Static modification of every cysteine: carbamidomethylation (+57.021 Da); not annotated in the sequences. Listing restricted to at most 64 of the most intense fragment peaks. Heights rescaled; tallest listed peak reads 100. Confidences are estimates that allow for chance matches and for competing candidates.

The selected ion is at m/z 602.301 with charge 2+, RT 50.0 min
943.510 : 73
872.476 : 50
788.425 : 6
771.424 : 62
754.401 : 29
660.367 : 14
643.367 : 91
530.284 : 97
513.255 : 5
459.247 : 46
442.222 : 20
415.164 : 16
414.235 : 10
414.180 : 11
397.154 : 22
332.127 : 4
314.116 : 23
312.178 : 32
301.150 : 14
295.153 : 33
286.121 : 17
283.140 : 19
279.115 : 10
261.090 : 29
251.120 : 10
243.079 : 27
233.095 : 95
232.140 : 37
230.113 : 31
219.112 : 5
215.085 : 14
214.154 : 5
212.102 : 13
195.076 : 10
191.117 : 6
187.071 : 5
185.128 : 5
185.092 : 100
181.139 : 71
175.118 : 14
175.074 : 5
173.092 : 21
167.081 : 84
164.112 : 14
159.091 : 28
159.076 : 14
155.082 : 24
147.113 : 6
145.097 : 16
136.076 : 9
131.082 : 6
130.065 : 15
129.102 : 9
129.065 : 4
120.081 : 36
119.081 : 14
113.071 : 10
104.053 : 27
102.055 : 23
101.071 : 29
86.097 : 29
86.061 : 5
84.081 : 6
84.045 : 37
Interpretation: EMATQLAFMR[Label:13C(6)]
Confidence: 99%
Other possibilities: none close
Modified residues: a heavy SILAC label on R10; Elemental formula: C45[13C]6H84N14O15S2; Theoretical neutral mass: 1202.5883 Da; Source protein: Collagen alpha-2(I) chain (COL1A2, P08123); Location: 1249-1258; Neutral mass: 1202.587 Da; Residues whose order the peaks leave open: E1-M2
Ions assigned: 181.14: y1 | 312.18: y2 | 459.25: y3 | 530.28: y4 | 643.37: y5 | 771.42: y6 | 872.48: y7 | 943.51: y8 | 261.09: b2 | 332.13: b3 | 164.11: y1-NH3 | 295.15: y2-NH3 | 442.22: y3-NH3 | 513.26: y4-NH3 | 754.40: y6-NH3 | 243.08: b2-H2O | 314.12: b3-H2O | 415.16: b4-H2O | 102.06: a1 | 233.10: a2 | 145.10: internal AT-CO | 155.08: internal AT-H2O | 173.09: internal AT | 185.13: internal LA | 191.12: internal AF-CO | 212.10: internal TQ-H2O | 219.11: internal AF | 230.11: internal TQ | 251.12: internal FM-CO | 279.12: internal FM | 283.14: internal ATQ-H2O | 301.15: internal ATQ | 414.24: internal ATQL | 84.05: immonium E-H2O | 86.10: immonium L/I | 101.07: immonium Q | 104.05: immonium M | 120.08: immonium F

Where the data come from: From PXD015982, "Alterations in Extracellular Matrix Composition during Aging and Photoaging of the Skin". The sample is from Homo sapiens. Experimental condition: material: skin, inner arm (sun-protected). Digested with trypsin. The experiment used LTQ Orbitrap Velos as its mass spectrometer.